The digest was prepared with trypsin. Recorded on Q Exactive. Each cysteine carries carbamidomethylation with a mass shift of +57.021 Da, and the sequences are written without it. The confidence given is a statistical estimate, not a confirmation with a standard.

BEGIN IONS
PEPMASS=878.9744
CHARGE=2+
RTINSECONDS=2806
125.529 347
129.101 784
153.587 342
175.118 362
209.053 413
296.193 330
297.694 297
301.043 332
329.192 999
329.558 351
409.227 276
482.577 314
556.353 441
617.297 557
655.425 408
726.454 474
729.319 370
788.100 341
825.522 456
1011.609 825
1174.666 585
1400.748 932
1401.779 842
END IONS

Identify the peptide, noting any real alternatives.
  GKGNPEYWVAVVKPGR (prob. 99%)

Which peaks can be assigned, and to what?
y3 (329.19); y12 (1400.75); y9 (1011.61); y10 (1174.67); y7 (726.45); y8 (825.52); y5 (556.35); y6 (655.43); b7-NH3 (729.32); y1 (175.12)

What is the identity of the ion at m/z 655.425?
The ion at m/z 655.425 is y6, corresponding to the last 6 residues (VVKPGR), charge 1+.

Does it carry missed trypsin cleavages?
1 (after K2).

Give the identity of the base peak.
What appears at m/z 329.192 is y3, namely the last 3 residues (PGR), charge 1+.

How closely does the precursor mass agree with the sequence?
The m/z calculates to 878.9783, so the error is -4.4 ppm.